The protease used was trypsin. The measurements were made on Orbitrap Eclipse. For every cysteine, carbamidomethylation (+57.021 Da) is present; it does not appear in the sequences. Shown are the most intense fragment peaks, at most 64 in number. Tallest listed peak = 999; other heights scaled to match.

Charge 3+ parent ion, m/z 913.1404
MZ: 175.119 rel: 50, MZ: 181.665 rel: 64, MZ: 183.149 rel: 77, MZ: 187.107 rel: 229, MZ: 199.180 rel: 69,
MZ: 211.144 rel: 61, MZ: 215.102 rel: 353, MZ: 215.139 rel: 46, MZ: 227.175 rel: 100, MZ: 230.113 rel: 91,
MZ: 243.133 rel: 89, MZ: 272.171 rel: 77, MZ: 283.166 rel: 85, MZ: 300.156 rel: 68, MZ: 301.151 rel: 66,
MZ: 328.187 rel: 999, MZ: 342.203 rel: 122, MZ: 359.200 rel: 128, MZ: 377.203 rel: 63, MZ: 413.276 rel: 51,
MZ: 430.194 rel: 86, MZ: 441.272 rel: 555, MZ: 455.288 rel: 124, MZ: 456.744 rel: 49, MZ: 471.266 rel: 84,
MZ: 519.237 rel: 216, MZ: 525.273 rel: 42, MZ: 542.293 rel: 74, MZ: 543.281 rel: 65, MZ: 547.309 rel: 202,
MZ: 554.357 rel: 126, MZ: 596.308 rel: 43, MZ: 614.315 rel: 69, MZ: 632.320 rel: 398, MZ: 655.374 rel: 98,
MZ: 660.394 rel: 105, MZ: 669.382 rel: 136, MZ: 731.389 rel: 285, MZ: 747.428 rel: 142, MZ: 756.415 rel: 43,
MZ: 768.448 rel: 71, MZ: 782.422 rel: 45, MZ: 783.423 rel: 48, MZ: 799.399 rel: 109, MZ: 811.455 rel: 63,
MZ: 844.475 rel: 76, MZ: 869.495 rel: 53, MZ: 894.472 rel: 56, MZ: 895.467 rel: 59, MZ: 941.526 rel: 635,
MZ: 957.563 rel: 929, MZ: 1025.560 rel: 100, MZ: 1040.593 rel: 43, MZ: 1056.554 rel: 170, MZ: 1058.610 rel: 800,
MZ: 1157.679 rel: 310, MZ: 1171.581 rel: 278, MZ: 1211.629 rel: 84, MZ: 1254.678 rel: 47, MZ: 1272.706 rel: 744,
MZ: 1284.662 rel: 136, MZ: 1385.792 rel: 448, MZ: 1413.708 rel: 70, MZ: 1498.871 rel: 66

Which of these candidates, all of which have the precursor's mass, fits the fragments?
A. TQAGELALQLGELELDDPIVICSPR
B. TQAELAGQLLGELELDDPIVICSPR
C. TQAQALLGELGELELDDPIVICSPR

Candidate B. In terms of matched b and y ions, the counts are 18 for A, 21 for B and 19 for C.

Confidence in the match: 99%
Labelled peaks: {"175.119": "y1", "230.113": "b2", "272.171": "y2", "300.156": "int. LGE", "301.151": "b3", "359.200": "y3", "430.194": "b4", "471.266": "y8^2+", "519.237": "y4", "525.273": "b5-18", "543.281": "b5", "596.308": "b6-18", "614.315": "b6", "632.320": "y5", "731.389": "y6", "799.399": "b8", "844.475": "y7", "894.472": "b9-18", "941.526": "y8", "1025.560": "b10", "1056.554": "y9", "1171.581": "y10", "1211.629": "b12", "1284.662": "y11", "1413.708": "y12"}
Apparently also in the isolation window: DVLLLDVTPLSLGIETK, charge 2, m/z 913.53; its peaks: b2 215.102, b3 328.187, y3 377.203, b4 441.272, y5 547.309, b5 554.357, y6 660.394, b6 669.382, y7 747.428, b7 768.448, b8 869.495, y9 957.563, y10 1058.610, y11 1157.679, y12 1272.706, y13 1385.792, y14 1498.871